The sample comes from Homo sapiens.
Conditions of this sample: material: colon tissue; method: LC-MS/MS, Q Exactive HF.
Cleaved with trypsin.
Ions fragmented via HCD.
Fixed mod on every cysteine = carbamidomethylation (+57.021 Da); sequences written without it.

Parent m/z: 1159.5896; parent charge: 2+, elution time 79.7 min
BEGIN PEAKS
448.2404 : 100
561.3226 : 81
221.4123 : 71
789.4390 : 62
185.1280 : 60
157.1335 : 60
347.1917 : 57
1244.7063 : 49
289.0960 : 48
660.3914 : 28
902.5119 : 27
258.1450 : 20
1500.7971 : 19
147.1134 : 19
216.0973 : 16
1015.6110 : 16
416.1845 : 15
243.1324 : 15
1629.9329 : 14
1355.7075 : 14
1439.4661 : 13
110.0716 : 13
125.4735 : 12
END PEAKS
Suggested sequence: ALESQCQQQTQLIEVLTAEK isolated at M+1
Chance of being right: 0.90
Calculated monoisotopic mass: 2316.1631 Da; Matched intensity: 82%; Taxon: Homo sapiens
Annotated peaks:
147.1134	y1
157.1335	a2
185.1280	b2
216.0973	int(SQ)
243.1324	int(LE)
258.1450	y2-H2O
289.0960	int(QC)
347.1917	y3
448.2404	y4
561.3226	y5
660.3914	y6
789.4390	y7
902.5119	y8
1015.6110	y9
1244.7063	y11
1500.7971	y13